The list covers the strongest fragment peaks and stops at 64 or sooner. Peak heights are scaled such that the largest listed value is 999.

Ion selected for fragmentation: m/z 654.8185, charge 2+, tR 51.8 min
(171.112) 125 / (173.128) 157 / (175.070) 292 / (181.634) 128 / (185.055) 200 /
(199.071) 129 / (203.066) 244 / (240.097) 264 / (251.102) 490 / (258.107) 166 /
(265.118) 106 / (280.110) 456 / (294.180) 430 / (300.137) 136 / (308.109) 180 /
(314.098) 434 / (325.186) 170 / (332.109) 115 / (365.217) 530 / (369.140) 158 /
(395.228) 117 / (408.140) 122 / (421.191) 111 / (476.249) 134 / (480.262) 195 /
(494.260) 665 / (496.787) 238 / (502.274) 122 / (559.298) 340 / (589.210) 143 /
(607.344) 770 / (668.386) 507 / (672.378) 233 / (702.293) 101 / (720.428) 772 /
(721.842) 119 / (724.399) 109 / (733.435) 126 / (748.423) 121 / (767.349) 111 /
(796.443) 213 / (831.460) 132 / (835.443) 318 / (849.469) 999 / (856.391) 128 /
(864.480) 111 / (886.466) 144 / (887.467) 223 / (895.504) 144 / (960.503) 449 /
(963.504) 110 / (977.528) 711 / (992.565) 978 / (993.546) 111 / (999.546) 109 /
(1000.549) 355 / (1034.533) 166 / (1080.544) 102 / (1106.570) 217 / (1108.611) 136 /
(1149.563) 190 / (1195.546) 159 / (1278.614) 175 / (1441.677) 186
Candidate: DSEQELLEAFK
Certainty: 0.99
Modified residues: none
Molecular formula: C57H89N13O22
Monoisotopic mass: 1307.6245 Da
Share of listed intensity explained: 48%
Backbone bonds with an ion: 8 of 10
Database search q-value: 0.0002
Species: Saccharomyces cerevisiae
Termini: one end was not made by the enzyme
Residues the ladder does not order: D1-S2, F10-K11
Peak identities: 294.180 (y(2)); 365.217 (y(3)); 494.260 (y(4)); 607.344 (y(5)); 720.428 (y(6)); 849.469 (y(7)); 977.528 (y(8)); 1106.570 (y(9)); 203.066 (b(2)); 332.109 (b(3)); 589.210 (b(5)); 702.293 (b(6)); 476.249 (y(4)-H2O); 831.460 (y(7)-H2O); 960.503 (y(8)-NH3); 480.262 (y(8)-H2O++); 185.055 (b(2)-H2O); 314.098 (b(3)-H2O); 175.070 (a(2)); 240.097 (int. EQ-H2O); 258.107 (int. EQ)

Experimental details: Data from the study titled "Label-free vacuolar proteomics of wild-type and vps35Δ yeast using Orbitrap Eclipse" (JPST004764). The sample derives from Saccharomyces cerevisiae. Recorded for this sample: strain: BY4741; material: isolated vacuoles; genotype: vps35 deletion; time: stationary phase. For digestion, trypsin was used. Instrument and fragmentation method: Orbitrap Eclipse, HCD.